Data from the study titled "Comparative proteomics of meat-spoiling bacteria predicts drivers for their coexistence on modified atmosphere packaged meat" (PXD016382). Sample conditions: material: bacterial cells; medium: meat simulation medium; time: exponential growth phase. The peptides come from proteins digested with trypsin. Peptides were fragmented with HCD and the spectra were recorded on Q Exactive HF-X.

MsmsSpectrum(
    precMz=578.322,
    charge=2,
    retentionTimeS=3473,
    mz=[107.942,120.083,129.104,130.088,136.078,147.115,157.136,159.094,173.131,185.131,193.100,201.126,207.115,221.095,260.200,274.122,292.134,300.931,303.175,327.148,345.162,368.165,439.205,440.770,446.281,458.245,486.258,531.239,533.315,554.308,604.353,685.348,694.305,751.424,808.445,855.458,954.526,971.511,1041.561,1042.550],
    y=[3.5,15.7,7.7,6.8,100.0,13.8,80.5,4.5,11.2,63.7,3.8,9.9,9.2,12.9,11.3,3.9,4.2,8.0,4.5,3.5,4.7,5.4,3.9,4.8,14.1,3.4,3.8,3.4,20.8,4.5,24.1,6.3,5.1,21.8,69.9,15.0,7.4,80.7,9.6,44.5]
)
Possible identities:
* IAYGFASWLK: 0.99
Formula: C58H82N12O13
Theoretical neutral mass: 1154.6124 Da
Cleavages seen: 9 of 9
Species: Carnobacterium maltaromaticum
Measured neutral mass: 1154.629 Da
Order not shown by the fragments: none
Assignments:
136.078  immonium Y
971.511  y8
157.136  a2
808.445  y7
185.131  b2
1042.550  y9
604.353  y5
751.424  y6
533.315  y4
120.083  immonium F
446.281  y3
147.115  y1
221.095  int(YG)
260.200  y2
129.104  y1-H2O
130.088  y1-NH3
368.165  int(YGF)
345.162  int(ASW)
159.094  immonium W
292.134  int(AYG)
439.205  int(AYGF)
274.122  int(SW)
486.258  y8++
193.100  int(YG-CO)
327.148  int(ASW-H2O)
458.245  int(ASWL)
Probably mixed in: ISVGIMYMIK (2+), giving b2 201.126, y4 554.308, y5 685.348, y7 855.458, y8 954.526, y9 1041.561